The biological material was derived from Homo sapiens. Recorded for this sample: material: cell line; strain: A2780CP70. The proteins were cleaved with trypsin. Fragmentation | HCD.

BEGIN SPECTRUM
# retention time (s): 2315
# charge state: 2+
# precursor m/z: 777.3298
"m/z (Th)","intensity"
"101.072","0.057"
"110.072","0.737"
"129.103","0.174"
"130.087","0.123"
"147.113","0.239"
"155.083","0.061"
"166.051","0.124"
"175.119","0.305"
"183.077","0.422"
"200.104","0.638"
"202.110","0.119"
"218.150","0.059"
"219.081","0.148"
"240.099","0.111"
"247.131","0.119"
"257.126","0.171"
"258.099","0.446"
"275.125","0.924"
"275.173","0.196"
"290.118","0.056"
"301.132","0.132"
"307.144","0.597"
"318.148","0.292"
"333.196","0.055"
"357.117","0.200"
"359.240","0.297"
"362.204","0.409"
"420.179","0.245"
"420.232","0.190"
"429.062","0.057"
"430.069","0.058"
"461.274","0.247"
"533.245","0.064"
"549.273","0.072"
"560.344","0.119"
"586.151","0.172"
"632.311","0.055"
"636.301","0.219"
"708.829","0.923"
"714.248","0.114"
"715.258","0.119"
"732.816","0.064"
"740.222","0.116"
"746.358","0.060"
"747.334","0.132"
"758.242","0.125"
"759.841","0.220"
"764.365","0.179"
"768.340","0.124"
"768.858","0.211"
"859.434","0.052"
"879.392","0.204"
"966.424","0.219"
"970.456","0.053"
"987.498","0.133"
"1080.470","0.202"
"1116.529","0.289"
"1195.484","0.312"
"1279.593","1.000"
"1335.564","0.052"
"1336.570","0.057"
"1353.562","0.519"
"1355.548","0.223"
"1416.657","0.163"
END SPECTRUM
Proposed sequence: AQGTDNSDQSEIC[+57.0215]K as its M+1 isotope
Confidence in the match: 0.90
Next best: none close
Modifications: carbamidomethylation on C13
Molecular formula: C59H97N19O28S
Calculated mass: 1551.6471 Da
Source protein: Thyroid receptor-interacting protein 11 (TRIP11, Q15643)
Protein's organism: Homo sapiens
Observed mass: 1552.645 Da (M+1 peak)
Residues the ladder does not order: A1-Q2
Fragment matches: imm(Q) (101.072), y1-18 (129.103), y1-17 (130.087), y1 (147.113), b2-17 (183.077), b2 (200.104), b3-17 (240.099), b3 (257.126), y2-17 (290.118), y2 (307.144), y3 (420.232), y4 (549.273), y5 (636.301), y6-18 (746.358), y6-17 (747.334), y6 (764.365), y7 (879.392), y8 (966.424), y9 (1080.470), y10 (1195.484), y12-18 (1335.564), y12-18 M+1 (1336.570), y12 (1353.562)
Another precursor seems to contribute: HHYEQQQEDLAR, 2+, precursor 777.36. Ions: y1 (175.119), b2 (275.125), y3 (359.240), y7 (859.434), y9 (1116.529), y10 (1279.593), y11 (1416.657)